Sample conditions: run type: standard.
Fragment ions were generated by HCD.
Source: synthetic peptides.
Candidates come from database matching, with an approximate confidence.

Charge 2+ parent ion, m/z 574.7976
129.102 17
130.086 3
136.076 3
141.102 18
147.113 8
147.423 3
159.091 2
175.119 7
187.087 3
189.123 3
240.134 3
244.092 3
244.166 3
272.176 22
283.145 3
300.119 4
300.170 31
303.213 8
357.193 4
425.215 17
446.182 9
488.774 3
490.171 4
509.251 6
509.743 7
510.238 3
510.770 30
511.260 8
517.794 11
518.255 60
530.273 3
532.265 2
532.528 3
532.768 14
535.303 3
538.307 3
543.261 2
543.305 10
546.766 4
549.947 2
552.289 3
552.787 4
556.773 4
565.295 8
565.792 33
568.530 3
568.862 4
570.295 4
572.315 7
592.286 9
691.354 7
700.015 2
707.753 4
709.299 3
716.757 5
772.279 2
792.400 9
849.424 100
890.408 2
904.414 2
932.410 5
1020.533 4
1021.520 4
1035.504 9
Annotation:
- imm W, 159.09
- y1, 175.12
- a2, 272.18
- b2, 300.17
- y2, 303.21
- b3, 357.19
- y7 2+, 425.22
- y8-H2O 2+, 509.25
- y8-NH3 2+, 509.74
- y8 2+, 518.26
- precursor-H2O 2+, 565.79
- y4, 592.29
- y5, 691.35
- y6, 792.40
- y7, 849.42
- y8, 1035.50
First choice: IWGTVC[Carbamidomethyl]EKR (prob. 0.99)
Calculated mass: 1147.5808 Da; Cleavages seen: 7 of 8; Neutral mass: 1147.581 Da; Residues whose order the peaks leave open: C6-E7